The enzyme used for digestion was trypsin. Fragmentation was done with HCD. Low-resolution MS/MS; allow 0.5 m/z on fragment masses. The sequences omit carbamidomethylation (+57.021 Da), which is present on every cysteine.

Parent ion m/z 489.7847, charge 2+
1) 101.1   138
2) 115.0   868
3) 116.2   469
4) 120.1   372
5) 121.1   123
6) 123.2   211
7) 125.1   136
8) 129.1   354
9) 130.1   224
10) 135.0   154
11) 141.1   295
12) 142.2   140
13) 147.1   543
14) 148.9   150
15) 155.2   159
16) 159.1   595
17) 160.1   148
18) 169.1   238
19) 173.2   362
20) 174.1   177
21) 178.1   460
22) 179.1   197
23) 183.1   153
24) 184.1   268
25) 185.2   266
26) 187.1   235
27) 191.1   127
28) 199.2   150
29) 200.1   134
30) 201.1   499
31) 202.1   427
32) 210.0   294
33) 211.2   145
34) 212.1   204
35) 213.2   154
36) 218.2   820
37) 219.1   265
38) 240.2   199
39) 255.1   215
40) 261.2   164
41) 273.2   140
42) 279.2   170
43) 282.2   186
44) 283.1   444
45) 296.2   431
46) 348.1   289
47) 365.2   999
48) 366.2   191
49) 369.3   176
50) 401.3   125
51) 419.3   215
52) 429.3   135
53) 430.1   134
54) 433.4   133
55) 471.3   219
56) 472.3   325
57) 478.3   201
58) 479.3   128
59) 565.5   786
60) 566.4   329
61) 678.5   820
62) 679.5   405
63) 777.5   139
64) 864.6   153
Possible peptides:
- (carb)-ASVISLFAK: 45%
- (carb)-ASVLSLFAK: 45%
Explained peaks (best match):
115.0 → b1
120.1 → immonium F
129.1 → y1-H2O
147.1 → y1
184.1 → b2-H2O
218.2 → y2
273.2 → a3
283.1 → b3-H2O or y5^2
365.2 → y3
366.2 → y3 13C
478.3 → y4
565.5 → y5
566.4 → y5 13C
678.5 → y6
679.5 → y6 13C
777.5 → y7
864.6 → y8